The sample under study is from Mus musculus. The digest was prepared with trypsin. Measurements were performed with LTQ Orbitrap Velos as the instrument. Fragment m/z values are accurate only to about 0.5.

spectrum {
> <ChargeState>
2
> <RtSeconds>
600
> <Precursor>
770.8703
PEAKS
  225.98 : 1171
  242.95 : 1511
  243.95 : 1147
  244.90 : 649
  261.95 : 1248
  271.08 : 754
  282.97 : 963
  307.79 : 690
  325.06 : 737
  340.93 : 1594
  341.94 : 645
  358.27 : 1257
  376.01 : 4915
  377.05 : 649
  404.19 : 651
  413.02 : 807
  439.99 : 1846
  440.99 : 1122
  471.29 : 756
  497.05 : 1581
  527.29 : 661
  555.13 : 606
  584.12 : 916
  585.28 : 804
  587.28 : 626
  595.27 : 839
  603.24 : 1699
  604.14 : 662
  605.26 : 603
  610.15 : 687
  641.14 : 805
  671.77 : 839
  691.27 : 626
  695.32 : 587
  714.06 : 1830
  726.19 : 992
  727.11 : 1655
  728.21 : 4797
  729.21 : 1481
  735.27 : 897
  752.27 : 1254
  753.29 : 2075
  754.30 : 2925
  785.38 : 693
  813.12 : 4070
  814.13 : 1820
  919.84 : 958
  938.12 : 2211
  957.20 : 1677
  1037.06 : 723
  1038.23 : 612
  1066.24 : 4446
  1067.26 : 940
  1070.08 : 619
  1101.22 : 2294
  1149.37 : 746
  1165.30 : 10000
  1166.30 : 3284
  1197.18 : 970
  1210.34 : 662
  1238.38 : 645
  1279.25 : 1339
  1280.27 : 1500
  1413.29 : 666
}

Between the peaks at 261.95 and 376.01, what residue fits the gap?
The two peaks differ by 114.06; this matches asparagine (N), residue mass 114.04.

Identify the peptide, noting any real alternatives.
{"KSSHGSGSPLQVNQD": "99%"}

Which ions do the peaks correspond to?
| m/z | ion |
|---|---|
| 261.95 | y2 |
| 376.01 | y3 |
| 603.24 | y5 |
| 813.12 | y7 |
| 957.20 | y9 |
| 1101.22 | y11 |
| 1238.38 | y12 |
| 439.99 | b4 |
| 497.05 | b5 |
| 584.12 | b6 |
| 641.14 | b7 |
| 728.21 | b8 |
| 413.02 | b9^2 |
| 938.12 | b10 |
| 1066.24 | b11 |
| 1165.30 | b12 |
| 1279.25 | b13 |
| 377.05 | y3 13C |
| 604.14 | y5 13C |
| 729.21 | b8 13C |
| 814.13 | y7 13C |
| 1067.26 | b11 13C |
| 1166.30 | b12 13C |